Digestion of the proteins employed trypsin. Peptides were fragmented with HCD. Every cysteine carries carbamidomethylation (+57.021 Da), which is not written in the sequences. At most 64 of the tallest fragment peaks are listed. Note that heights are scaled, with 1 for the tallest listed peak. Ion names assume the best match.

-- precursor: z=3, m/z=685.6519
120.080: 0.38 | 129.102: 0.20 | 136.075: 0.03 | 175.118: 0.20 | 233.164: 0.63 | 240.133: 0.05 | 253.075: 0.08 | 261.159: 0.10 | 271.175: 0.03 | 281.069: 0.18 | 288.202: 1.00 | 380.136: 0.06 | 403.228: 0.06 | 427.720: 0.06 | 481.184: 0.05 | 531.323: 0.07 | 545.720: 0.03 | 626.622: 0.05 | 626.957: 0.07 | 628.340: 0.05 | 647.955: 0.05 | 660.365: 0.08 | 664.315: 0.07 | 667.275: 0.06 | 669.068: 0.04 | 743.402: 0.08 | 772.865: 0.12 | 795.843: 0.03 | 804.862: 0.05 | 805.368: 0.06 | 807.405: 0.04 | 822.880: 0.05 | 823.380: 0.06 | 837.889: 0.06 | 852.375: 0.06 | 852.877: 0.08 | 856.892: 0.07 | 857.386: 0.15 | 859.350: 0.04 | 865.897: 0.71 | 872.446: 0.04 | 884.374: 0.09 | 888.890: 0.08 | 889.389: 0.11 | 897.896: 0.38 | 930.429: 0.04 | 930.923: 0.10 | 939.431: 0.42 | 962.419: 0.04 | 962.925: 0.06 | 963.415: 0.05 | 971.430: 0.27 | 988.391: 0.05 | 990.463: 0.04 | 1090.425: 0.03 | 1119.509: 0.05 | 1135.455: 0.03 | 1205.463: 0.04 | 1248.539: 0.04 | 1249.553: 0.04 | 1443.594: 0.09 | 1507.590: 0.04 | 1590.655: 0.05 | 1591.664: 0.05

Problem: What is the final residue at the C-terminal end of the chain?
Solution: R, that is, arginine.

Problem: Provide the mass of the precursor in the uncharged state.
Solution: 2053.934 Da; that is (m/z − 1.00728) times 3.

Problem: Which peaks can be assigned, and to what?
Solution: y1 +R at 175.118 | y2 +L at 288.202 | y3 +D at 403.228 | y4 +K at 531.323 | y5 +E at 660.365 | y6 +M(ox) at 807.405 | y13++ at 804.862 | y15++ +GE at 897.896 | y16++ +F at 971.430 | y16+++ at 647.955 | b2 +LF at 261.159 | b9 at 990.463 | b10 +E at 1119.509 | b11 +E at 1248.539 | b15++ at 884.374 | y2-NH3 at 271.175 | y6-CH4SO at 743.402 | y7-CH4SO at 872.446 | y13-CH4SO++ at 772.865 | y15-CH4SO++ at 865.897 | y15-H2O++ at 888.890 | y15-NH3++ at 889.389 | y16-CH4SO++ at 939.431 | y16-H2O++ at 962.419 | y16-NH3++ at 962.925 | b13-NH3 at 1507.590 | a2 at 233.164 | p-CH4SO+++ at 664.315 | Imm-F at 120.080 | y13++ 13C at 805.368 | b11 13C at 1249.553

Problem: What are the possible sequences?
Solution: LFGESRGENEEM(ox)EKDLR
How sure: 99%